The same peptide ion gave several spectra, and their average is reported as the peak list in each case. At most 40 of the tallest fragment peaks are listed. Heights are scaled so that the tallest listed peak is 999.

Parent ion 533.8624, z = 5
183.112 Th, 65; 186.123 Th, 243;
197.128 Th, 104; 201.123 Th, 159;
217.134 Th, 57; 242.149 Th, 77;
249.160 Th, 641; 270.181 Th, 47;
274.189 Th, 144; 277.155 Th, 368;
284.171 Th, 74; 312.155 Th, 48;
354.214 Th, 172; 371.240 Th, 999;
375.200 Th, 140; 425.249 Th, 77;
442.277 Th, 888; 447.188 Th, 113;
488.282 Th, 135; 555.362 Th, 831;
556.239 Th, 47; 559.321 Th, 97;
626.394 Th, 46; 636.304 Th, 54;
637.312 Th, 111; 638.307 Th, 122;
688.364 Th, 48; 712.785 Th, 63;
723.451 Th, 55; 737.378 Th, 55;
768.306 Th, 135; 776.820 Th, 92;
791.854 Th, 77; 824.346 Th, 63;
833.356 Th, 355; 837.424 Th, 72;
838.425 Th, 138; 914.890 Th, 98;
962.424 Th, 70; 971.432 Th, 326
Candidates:
#1 IYIQNVDHC(cam)N(deam)THSPFDPAIAPVR, probability 45%
#2 IYIQN(deam)VDHC(cam)NTHSPFDPAIAPVR, probability 45%
The fragments leave the site open.
Assignments, taking the likeliest candidate:
y3(2+): 186.123
PV internal: 197.128
IQ internal: 242.149
a2: 249.160
y2: 274.189
b2: 277.155
y3-NH3: 354.214
y3: 371.240
y4-NH3: 425.249
y4: 442.277
SPFD internal: 447.188
y5: 555.362
y6: 626.394
y7: 723.451

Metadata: This one is from Escherichia coli. Spectra were acquired by HCD fragmentation.